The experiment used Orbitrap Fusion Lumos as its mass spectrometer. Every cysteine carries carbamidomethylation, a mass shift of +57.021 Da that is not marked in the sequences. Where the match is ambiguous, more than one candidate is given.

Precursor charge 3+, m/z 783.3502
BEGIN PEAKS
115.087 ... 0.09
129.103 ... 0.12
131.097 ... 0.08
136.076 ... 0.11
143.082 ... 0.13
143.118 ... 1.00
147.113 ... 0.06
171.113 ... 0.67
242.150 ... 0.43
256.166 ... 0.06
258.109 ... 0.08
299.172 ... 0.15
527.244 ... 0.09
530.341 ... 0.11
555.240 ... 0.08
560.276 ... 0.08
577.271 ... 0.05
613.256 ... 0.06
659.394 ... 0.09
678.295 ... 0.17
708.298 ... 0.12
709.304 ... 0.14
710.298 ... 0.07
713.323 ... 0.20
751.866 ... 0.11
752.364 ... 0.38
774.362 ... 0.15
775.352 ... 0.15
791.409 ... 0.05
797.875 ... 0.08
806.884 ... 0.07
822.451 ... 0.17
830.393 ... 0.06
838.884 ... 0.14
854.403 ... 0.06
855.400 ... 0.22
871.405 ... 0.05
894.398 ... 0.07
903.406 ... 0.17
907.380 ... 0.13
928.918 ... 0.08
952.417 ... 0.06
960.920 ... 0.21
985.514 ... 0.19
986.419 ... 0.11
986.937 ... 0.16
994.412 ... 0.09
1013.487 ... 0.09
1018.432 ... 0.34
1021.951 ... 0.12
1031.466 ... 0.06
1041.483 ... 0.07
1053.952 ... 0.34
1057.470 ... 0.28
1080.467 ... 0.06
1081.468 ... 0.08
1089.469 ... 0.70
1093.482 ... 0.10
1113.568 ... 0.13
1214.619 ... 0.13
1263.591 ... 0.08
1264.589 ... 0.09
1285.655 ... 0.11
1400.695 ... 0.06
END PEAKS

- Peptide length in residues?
  Number of residues: 20.

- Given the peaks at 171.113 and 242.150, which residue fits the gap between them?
  gap=71.037; residue=alanine (A); residue mass=71.037

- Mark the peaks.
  [(115.087, "internal AA-CO"), (129.103, "y1-H2O"), (136.076, "imm Y"), (143.082, "internal AA"), (143.118, "a2"), (147.113, "y1"), (171.113, "b2"), (242.150, "b3"), (258.109, "internal AAD"), (530.341, "y4"), (774.362, "y12^2"), (806.884, "y13-CH4SO^2"), (822.451, "y6"), (838.884, "y13^2"), (871.405, "y14-CH4SO^2"), (894.398, "y14-H2O^2"), (903.406, "y14^2"), (928.918, "y15-CH4SO^2"), (960.920, "y15^2"), (985.514, "y7"), (1018.432, "y16^2"), (1021.951, "y17-CH4SO^2"), (1053.952, "y17^2"), (1057.470, "y18-CH4SO^2"), (1080.467, "y18-H2O^2"), (1089.469, "y18^2"), (1113.568, "y8"), (1214.619, "y9"), (1285.655, "y10"), (1400.695, "y11")]

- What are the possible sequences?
  AVAADDEEM[Oxidation]DATQYYENRLK
Assignment confidence: 99%
Also possible: none found

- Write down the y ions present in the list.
  y1, y4, y6, y7, y8, y9, y10, y11, y12, y13, y14, y15, y16, y17 and y18.

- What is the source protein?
  Lysine--tRNA ligase, cytoplasmic (At3g11710, Q9ZPI1), residues 77 to 96.